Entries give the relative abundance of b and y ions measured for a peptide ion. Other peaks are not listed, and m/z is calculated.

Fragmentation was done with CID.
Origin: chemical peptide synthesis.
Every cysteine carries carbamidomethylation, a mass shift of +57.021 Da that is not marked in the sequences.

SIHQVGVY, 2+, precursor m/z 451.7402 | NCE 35
* 182.0812 | 1000 "y1"
* 721.3992 | 750 "b7"
* 351.6821 | 330 "y6++"
* 281.1496 | 210 "y2"
* 361.2032 | 140 "b7++"
* 622.3307 | 130 "b6"
* 338.1711 | 110 "y3"
* 233.6241 | 30 "b4++"
* 311.6690 | 30 "b6++"
* 437.2395 | 20 "y4"

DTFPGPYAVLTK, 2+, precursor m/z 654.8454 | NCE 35
* 945.5404 | 1000 "y9"
* 546.8080 | 660 "y10++"
* 473.2738 | 610 "y9++"
* 848.4876 | 80 "y8"
* 364.1503 | 60 "b3"
* 791.4662 | 60 "y7"
* 597.3319 | 40 "y11++"
* 615.2773 | 40 "b6"
* 849.3777 | 40 "b8"
* 948.4462 | 40 "b9"
* 1092.6088 | 40 "y10"
* 361.2445 | 30 "y3"
* 396.2367 | 30 "y7++"
* 461.2031 | 30 "b4"
* 217.0819 | 20 "b2"
* 460.3130 | 20 "y4"
* 518.2245 | 20 "b5"
* 531.3501 | 20 "y5"
* 1162.5779 | 20 "b11"
* 778.3406 | 10 "b7"
* 1061.5303 | 10 "b10"

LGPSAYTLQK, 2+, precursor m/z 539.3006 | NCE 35
* 454.2478 | 1000 "y8++"
* 652.3665 | 130 "y5"
* 482.7585 | 100 "y9++"
* 723.4036 | 70 "y6"
* 426.2347 | 40 "b5"
* 489.3031 | 40 "y4"
* 810.4356 | 40 "y7"
* 907.4883 | 40 "y8"
* 964.5098 | 40 "y9"
* 589.2980 | 20 "b6"
* 931.4883 | 20 "b9"

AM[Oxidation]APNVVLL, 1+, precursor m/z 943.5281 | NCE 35
* 812.4335 | 1000 "b8"
* 699.3494 | 830 "b7"
* 654.4185 | 270 "y6"
* 600.2810 | 210 "b6"
* 725.4556 | 170 "y7"
* 443.3228 | 30 "y4"
* 872.4910 | 20 "y8"